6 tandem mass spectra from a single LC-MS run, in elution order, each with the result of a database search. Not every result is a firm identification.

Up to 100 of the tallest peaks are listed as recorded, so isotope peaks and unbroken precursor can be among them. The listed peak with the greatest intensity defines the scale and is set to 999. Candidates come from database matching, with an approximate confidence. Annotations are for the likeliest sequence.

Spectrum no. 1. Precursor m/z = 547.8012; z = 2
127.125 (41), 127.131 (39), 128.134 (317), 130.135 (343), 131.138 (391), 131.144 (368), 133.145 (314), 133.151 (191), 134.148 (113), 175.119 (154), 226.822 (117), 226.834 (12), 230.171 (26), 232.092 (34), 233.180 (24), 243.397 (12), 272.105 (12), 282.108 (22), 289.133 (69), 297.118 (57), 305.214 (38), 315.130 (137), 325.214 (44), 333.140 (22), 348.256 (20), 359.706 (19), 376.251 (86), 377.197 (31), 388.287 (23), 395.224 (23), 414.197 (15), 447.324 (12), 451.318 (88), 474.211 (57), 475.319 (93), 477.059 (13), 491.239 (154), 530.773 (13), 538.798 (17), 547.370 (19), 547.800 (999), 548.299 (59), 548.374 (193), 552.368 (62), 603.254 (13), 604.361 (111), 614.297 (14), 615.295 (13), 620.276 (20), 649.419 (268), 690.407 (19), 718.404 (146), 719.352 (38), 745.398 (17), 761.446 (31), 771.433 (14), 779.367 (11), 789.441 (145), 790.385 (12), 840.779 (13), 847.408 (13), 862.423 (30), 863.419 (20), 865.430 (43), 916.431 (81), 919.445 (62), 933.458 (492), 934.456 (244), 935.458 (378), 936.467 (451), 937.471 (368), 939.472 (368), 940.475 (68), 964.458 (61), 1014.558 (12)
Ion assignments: reporter 127.125, reporter 127.131, reporter 128.134, reporter 130.135, reporter 131.138, reporter 131.144, reporter 133.145, reporter 133.151, reporter 134.148, y1 175.119, y2-NH3 289.133, tag ion 305.214, internal Q[+0.9840]NA 315.130, a1 348.256, b1 376.251, y3 377.197, internal VQ[+0.9840]NA 414.197, a2 447.324, y4-NH3 474.211, b2 475.319, y4 491.239, parent-H2O^2+ 538.798, parent^2+ 547.800, parent^2+ isotope 548.299, y5-NH3 603.254, b3 604.361, y5 620.276, a4 690.407, b4 718.404, y6 719.352, a5 761.446, b5-H2O 771.433, b5 789.441
Interpretation: [+304.2071]-AVQ[+0.9840]NAMR
Certainty: secure, 99%
Explained intensity: 54%; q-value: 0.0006; Neutral mass: 1093.588 Da

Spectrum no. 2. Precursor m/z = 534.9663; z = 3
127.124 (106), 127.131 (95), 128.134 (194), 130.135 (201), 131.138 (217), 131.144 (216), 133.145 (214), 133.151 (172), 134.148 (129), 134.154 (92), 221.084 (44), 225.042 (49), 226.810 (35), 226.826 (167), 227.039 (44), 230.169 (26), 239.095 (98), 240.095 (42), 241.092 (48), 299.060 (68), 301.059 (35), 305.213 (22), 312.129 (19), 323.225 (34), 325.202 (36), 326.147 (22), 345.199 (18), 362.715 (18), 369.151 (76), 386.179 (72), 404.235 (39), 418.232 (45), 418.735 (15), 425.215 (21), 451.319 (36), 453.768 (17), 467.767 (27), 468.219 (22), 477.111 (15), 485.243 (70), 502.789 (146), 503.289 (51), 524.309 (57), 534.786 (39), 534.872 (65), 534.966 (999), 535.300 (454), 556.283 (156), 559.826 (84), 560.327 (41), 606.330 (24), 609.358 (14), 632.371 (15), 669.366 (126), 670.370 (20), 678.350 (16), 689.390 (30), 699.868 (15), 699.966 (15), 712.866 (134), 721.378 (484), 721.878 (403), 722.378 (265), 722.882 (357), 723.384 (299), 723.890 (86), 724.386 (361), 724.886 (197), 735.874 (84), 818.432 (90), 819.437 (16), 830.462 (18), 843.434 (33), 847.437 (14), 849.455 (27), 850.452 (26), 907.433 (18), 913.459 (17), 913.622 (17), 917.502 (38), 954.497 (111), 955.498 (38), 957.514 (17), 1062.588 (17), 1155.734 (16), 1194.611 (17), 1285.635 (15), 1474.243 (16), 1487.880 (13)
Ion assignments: reporter 127.124, reporter 127.131, reporter 128.134, reporter 130.135, reporter 131.138, reporter 131.144, reporter 133.145, reporter 133.151, reporter 134.148, reporter 134.154, tag ion 305.213, y3-NH3 312.129, b3^2+ 325.202, b4-NH3^2+ 345.199, y4-NH3 369.151, y4 386.179, b5^2+ 418.232, b5^2+ isotope 418.735, b6^2+ 467.767, y5-NH3 468.219, y5 485.243, b7^2+ 524.309, parent^3+ 534.966, parent^3+ isotope 535.300, y6 556.283, b8^2+ 559.826, b8^2+ isotope 560.327, y12^2+ 606.330, b9^2+ 609.358, b3-NH3 632.371, y7 669.366, y7 isotope 670.370, b4-NH3 689.390, b5-NH3 818.432, b5-NH3 isotope 819.437, b6-NH3 917.502, y10 954.497, y10 isotope 955.498, y12-NH3 1194.611
Interpretation: [+304.2071]-STRGEVLAVGN[-17.0265]GR
Certainty: favoured, 70%
Alternatives: something else, outside chance, 30%
Neutral mass: 1601.877 Da

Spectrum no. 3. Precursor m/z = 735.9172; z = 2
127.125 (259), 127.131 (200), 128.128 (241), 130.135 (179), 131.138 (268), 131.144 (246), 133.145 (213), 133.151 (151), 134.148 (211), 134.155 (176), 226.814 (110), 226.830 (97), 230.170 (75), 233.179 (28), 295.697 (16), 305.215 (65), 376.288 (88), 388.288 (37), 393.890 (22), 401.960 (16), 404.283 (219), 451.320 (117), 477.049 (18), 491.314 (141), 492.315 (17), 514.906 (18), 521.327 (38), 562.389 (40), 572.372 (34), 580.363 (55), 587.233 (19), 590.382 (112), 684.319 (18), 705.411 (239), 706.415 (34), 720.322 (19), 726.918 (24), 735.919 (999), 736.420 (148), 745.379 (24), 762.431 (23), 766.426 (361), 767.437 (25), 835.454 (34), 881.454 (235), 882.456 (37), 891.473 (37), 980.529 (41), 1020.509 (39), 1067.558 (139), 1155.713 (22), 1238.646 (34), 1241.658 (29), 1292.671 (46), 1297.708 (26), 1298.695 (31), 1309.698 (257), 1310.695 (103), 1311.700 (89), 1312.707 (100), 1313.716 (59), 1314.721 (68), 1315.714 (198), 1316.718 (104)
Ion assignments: reporter 127.125, reporter 127.131, reporter 128.128, reporter 130.135, reporter 131.138, reporter 131.144, reporter 133.145, reporter 133.151, reporter 134.148, reporter 134.155, tag ion 305.215, a1 376.288, b1 404.283, y1 451.320, b2 491.314, b2 isotope 492.315, a3 562.389, b3-H2O 572.372, y2 580.363, b3 590.382, b4 705.411, b4 isotope 706.415, parent-H2O^2+ 726.918, parent^2+ 735.919, parent^2+ isotope 736.420, b5 762.431, y4 766.426, y5 881.454, y5 isotope 882.456, b6 891.473, y6 980.529, b7 1020.509, y7 1067.558
Interpretation: [+304.2071]-VSVN[+0.9840]GEEK[+304.2071]
Certainty: secure, 99%
Explained intensity: 75%; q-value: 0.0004; Neutral mass: 1469.820 Da

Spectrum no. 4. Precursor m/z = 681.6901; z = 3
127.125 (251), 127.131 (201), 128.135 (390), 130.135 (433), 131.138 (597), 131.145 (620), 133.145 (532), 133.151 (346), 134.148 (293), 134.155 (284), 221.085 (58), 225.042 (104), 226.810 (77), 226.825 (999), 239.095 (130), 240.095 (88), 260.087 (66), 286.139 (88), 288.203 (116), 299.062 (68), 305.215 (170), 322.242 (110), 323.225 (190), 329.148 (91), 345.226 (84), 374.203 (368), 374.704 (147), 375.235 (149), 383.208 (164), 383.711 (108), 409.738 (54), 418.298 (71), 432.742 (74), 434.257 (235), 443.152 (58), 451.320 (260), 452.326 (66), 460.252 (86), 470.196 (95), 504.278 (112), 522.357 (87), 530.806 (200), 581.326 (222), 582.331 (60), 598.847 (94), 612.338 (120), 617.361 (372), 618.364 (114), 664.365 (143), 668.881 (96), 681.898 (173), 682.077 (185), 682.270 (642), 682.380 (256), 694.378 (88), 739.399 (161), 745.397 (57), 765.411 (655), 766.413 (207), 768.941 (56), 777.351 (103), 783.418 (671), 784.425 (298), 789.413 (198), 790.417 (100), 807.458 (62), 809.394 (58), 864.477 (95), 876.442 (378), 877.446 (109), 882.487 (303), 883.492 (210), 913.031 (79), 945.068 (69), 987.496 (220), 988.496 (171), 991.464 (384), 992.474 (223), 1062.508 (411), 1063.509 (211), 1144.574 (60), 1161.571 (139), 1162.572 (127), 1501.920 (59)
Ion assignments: reporter 127.125, reporter 127.131, reporter 128.135, reporter 130.135, reporter 131.138, reporter 131.145, reporter 133.145, reporter 133.151, reporter 134.148, reporter 134.155, internal DSG 260.087, internal VAD 286.139, y2 288.203, tag ion 305.215, y3 375.235, b1 434.257, y4 504.278, b2 581.326, b2 isotope 582.331, y5 617.361, y5 isotope 618.364, b3-H2O 664.365, b4-H2O 765.411, b4-H2O isotope 766.413, b4 783.418, b4 isotope 784.425, y7 789.413, y7 isotope 790.417, b5-H2O 864.477, y8 876.442, y8 isotope 877.446, b5 882.487, b5 isotope 883.492, y9 991.464, y9 isotope 992.474, y10 1062.508, y10 isotope 1063.509, y11 1161.571, y11 isotope 1162.572
Interpretation: [+304.2071]-Q[+0.9840]FTTVVADSGDIESIR
Certainty: secure, 99%
Explained intensity: 61%; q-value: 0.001; Neutral mass: 2042.048 Da

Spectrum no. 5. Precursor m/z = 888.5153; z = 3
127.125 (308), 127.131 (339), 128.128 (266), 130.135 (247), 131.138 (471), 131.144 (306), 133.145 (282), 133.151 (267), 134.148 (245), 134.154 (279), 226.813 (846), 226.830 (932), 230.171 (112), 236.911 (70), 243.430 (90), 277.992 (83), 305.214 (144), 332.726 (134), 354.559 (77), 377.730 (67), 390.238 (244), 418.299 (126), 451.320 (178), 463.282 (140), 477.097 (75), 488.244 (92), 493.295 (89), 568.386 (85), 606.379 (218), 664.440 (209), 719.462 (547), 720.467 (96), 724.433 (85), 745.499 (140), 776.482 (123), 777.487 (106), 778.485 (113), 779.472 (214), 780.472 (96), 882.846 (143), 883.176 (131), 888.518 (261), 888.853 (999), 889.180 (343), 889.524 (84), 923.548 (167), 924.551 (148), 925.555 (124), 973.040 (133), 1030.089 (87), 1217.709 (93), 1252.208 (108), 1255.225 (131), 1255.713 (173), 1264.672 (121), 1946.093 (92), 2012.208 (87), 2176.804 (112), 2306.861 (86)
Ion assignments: reporter 127.125, reporter 127.131, reporter 128.128, reporter 130.135, reporter 131.138, reporter 131.144, reporter 133.145, reporter 133.151, reporter 134.148, reporter 134.154, tag ion 305.214, y3^2+ 332.726, y4^2+ 390.238, y1 451.320, b2 493.295, b3 606.379, y3 664.440, b4 719.462, b4 isotope 720.467, y4 779.472, y4 isotope 780.472, parent-NH3^3+ 882.846, parent-NH3^3+ isotope 883.176, parent^3+ 888.518, y15^2+ 973.040
Interpretation: [+304.2071]-STILPETIGLTFAVHN[+0.9840]GRK[+304.2071]
Certainty: probable, 85%
Alternatives: something else, outside chance, 15%
Explained intensity: 48%; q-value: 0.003; Neutral mass: 2662.524 Da

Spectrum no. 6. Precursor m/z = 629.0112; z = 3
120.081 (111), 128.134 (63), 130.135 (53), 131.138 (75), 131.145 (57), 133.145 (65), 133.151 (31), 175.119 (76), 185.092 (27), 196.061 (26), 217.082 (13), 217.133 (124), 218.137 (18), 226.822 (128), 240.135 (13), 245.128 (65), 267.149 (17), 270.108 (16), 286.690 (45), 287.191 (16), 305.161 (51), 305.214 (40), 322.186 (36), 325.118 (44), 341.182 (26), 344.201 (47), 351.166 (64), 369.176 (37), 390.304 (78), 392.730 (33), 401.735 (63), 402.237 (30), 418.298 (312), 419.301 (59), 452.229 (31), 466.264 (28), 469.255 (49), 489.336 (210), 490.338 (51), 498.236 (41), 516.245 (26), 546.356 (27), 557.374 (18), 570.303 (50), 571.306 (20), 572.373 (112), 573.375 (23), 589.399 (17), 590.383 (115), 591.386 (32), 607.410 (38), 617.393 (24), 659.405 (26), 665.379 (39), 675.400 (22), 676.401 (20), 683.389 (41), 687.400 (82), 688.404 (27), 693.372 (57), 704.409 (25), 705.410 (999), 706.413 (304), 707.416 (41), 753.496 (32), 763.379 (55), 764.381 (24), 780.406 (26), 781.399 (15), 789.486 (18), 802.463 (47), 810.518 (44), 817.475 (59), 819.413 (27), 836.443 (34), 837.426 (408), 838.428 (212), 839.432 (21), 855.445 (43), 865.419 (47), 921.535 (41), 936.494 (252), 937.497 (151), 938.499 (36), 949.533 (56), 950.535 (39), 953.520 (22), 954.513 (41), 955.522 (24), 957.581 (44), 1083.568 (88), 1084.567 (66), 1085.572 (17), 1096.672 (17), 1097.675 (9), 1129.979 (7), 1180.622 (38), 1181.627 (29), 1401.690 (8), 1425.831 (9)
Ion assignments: imm F 120.081, reporter 128.134, reporter 130.135, reporter 131.138, reporter 131.145, reporter 133.145, reporter 133.151, y1 175.119, internal TD 217.082, internal PF-CO 217.133, internal PF-CO isotope 218.137, internal PF 245.128, y2-NH3 305.161, tag ion 305.214, y2 322.186, internal GN[-17.0265]LT 369.176, a1 390.304, b1 418.298, b1 isotope 419.301, y3-NH3 452.229, y3 469.255, b2 489.336, b2 isotope 490.338, internal PFVGN[-17.0265] 498.236, y4 570.303, y4 isotope 571.306, b3-H2O 572.373, b3-H2O isotope 573.375, b3 590.383, b3 isotope 591.386, y5-H2O 665.379, y5 683.389, b4-H2O 687.400, b4-H2O isotope 688.404, b4 705.410, b4 isotope 706.413, b4 2nd isotope 707.416, y6-NH3 763.379, y6-NH3 isotope 764.381, y6 780.406, b5 802.463, y7-H2O 819.413, y7 837.426, y7 isotope 838.428, y7 2nd isotope 839.432, a6 921.535, y8 936.494, y8 isotope 937.497, y8 2nd isotope 938.499, b6 949.533, b6 isotope 950.535, y9 1083.568, y9 isotope 1084.567, y9 2nd isotope 1085.572, y10 1180.622, y10 isotope 1181.627
Interpretation: [+304.2071]-IATDPFVGN[-17.0265]LTFFR
Certainty: favoured, 75%
Alternatives: something else, outside chance, 25%
Neutral mass: 1884.012 Da

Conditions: Proteolytic enzyme: trypsin. Data acquired on Orbitrap Fusion Lumos.